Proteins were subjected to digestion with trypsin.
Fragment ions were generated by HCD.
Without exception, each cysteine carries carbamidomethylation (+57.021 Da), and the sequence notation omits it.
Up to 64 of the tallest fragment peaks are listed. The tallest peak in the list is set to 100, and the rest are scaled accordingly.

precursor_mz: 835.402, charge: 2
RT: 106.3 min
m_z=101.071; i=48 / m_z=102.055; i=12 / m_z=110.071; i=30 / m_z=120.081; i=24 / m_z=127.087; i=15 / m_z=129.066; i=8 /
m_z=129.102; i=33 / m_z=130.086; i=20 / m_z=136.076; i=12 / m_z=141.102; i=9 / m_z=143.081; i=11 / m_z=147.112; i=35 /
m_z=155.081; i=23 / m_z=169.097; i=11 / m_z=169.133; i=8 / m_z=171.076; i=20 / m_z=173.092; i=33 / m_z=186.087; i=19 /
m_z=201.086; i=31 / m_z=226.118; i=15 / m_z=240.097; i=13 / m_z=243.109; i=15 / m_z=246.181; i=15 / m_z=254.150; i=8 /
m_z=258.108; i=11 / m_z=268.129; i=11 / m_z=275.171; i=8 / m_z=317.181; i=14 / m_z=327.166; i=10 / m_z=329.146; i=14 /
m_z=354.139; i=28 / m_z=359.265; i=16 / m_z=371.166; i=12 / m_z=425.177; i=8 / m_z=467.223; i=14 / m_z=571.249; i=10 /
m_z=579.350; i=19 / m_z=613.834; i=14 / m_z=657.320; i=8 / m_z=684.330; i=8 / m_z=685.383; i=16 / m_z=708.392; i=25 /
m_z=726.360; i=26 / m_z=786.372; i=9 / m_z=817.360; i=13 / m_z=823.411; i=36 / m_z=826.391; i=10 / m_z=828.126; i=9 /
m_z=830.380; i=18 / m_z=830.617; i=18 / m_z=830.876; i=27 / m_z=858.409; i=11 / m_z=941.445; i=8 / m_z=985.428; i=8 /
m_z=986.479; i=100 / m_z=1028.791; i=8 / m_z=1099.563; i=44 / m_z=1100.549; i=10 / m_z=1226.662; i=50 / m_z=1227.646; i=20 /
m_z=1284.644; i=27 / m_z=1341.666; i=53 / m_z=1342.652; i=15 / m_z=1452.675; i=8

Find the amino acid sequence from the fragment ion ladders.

From precursor m/z 835.402 and charge 2+, the neutral mass comes to 1668.789 Da.

The y series is read from the C-terminus and starts from water plus a proton (19.018):
y1 147.112: +128.094 = K
y2 246.181: +99.069 = V
y3 359.265: +113.084 = L/I
y5 579.350: +220.085 = maybe G + Y; order not shown
y6 708.392: +129.042 = E
y7 823.411: +115.019 = D
y8 986.479: +163.068 = Y
y9 1099.563: +113.084 = L/I
y11 1284.644: +185.081 = maybe A + N, or G + Q; order not shown
y12 1341.666: +57.022 = G
Gap between the last y ion and the whole peptide (MH+): 328.13 = an unresolved gap

b ladder, read from the N-terminal end, beginning with a proton (1.007):
b2 201.086: +200.079 = maybe A + E; order not shown
b3 329.146: +128.060 = Q
b? 571.249: +242.103 = maybe N + Q; order not shown
b? 684.330: +113.081 = L/I

Result: {200.079}QG{185.081}LYDE{220.085}LVK, incomplete where a mass is shown. I and L are not distinguished.

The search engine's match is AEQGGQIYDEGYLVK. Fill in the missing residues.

AE accounts for the 200.079 gap (calc. 200.080).
GQ accounts for the 185.081 gap (calc. 185.080).
GY accounts for the 220.085 gap (calc. 220.085).
Whole peptide: calculated 1668.800 Da, measured 1668.789.

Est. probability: 0.99
Peak annotations: 101.071 = Q immonium, 102.055 = E immonium, 129.102 = y(1)-H2O+, 130.086 = y(1)-NH3+, 136.076 = Y immonium, 147.112 = y(1)+, 173.092 = a(2)+, 186.087 = int QG, 201.086 = b(2)+, 240.097 = int EQ-H2O, 243.109 = int QGG, 246.181 = y(2)+, 258.108 = int EQ, 329.146 = b(3)+, 359.265 = y(3)+, 371.166 = int QGGQ, 425.177 = b(5)-H2O+, 571.249 = b(6)+, 579.350 = y(5)+, 684.330 = b(7)+, 708.392 = y(6)+, 726.360 = y(13)-H2O++, 823.411 = y(7)+, 986.479 = y(8)+, 1099.563 = y(9)+, 1284.644 = y(11)+, 1341.666 = y(12)+